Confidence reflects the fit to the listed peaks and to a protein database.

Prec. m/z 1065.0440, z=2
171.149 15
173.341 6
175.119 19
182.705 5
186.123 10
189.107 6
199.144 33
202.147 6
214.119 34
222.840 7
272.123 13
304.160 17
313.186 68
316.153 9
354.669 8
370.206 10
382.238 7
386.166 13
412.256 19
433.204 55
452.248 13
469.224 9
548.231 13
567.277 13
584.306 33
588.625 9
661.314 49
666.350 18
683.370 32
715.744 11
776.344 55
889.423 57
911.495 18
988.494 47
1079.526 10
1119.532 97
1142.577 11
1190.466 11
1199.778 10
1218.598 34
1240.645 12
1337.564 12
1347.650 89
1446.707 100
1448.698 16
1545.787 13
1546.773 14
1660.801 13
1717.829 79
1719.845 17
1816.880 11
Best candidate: VVNVGDVVEVMVLDIDEER
Confidence in the match: very high
Competing matches: n/a
Modified residues: none | Calculated monoisotopic mass: 2128.0722 Da | Matched intensity: 86% | Bond coverage: 17 of 18 | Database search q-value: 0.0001 | Precursor neutral mass: 2128.073 Da
What each peak is: 171.15 a(2) | 175.12 y(1) | 186.12 internal-VN-CO | 199.14 b(2) | 214.12 internal-VN | 272.12 internal-VGD | 304.16 y(2) | 313.19 b(3) | 370.21 internal-VNVG | 386.17 internal-NVGD | 412.26 b(4) | 433.20 y(3) | 452.25 b(5)-NH3 | 548.23 y(4) | 567.28 b(6)-NH3 | 584.31 b(6) | 661.31 y(5) | 666.35 b(7)-NH3 | 683.37 b(7) | 776.34 y(6) | 889.42 y(7) | 911.50 b(9) | 988.49 y(8) | 1119.53 y(9) | 1218.60 y(10) | 1240.65 b(12) | 1347.65 y(11) | 1446.71 y(12) | 1545.79 y(13) | 1660.80 y(14) | 1717.83 y(15) | 1816.88 y(16)

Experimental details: Experimental condition: method: data-dependent acquisition. Protease: trypsin. MS/MS fragmentation: HCD.